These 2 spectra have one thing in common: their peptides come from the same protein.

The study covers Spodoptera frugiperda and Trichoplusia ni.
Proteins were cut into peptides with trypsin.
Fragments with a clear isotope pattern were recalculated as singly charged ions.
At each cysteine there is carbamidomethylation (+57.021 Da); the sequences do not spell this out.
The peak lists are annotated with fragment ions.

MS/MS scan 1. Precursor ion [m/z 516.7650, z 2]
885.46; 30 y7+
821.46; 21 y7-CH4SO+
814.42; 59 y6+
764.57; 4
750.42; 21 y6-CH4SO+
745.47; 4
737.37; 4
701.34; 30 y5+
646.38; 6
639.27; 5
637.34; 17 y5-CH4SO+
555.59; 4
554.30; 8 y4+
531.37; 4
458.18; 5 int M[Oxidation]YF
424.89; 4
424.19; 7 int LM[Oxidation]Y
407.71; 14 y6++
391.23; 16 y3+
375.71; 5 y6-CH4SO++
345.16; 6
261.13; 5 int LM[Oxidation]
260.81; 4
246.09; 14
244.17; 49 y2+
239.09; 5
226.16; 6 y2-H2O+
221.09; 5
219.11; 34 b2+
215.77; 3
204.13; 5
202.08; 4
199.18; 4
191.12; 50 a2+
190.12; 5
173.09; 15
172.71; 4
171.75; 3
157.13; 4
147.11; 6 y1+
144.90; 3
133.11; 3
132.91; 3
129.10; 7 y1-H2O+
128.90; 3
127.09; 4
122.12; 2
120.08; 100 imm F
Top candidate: FALM[Oxidation]YFPK
Certainty: confident, 99%

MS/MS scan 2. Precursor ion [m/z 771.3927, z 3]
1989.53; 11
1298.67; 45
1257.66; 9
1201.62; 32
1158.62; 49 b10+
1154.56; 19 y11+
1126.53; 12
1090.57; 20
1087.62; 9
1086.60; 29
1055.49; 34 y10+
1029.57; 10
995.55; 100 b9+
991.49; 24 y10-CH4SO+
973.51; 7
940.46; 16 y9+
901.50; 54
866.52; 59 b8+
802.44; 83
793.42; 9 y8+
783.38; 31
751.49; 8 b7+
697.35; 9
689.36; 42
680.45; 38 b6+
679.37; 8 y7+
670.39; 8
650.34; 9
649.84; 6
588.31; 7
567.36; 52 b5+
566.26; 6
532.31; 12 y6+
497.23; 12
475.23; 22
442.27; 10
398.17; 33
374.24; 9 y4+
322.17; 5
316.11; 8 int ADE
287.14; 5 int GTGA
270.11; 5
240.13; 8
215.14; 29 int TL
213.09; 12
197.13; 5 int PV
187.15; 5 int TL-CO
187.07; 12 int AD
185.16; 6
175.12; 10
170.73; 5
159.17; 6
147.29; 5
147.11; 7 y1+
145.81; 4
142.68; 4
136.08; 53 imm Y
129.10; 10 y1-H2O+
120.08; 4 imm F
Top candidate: RTLPVIADEYVDM[Oxidation]NFGTGAVK
Certainty: confident, 99%

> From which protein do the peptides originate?
Valine--tRNA ligase (LOC113491923, A0A7E5V9I1, Trichoplusia ni).

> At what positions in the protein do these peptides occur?
RTLPVIADEYVDMNFGTGAVK (356-376), FALMYFPK (737-744).

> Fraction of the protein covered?
29 of its 1041 residues (3%).